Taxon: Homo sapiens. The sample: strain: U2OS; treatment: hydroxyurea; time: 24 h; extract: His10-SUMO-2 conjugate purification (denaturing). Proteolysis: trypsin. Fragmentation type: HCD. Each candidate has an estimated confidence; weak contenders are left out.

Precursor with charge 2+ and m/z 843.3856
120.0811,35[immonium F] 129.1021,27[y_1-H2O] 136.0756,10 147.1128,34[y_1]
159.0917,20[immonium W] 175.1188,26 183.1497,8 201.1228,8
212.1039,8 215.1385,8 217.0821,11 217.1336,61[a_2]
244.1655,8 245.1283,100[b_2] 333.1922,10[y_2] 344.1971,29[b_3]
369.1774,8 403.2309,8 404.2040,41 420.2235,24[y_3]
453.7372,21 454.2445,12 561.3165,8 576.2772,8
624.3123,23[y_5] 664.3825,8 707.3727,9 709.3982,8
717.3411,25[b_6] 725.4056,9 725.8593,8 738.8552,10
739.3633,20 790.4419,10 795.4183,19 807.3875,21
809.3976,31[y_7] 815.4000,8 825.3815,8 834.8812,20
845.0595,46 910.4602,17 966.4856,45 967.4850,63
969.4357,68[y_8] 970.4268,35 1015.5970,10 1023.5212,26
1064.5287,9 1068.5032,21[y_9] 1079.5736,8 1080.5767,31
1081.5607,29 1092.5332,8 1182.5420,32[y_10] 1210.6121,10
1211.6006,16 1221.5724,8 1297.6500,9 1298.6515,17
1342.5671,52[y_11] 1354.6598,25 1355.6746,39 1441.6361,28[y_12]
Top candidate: PFVC(+57.02)NVC(+57.02)GQGFSWK
ID confidence: near certain
Other possibilities: none found
PTMs: carbamidomethylation on C4 and carbamidomethylation on C7
Calculated monoisotopic mass: 1684.7490 Da
Error: +4.5 ppm
Backbone bonds with an ion: 10 of 13
Neutral mass: 1684.757 Da
Residues the ladder does not order: P1-F2, G8-Q9, G10-F11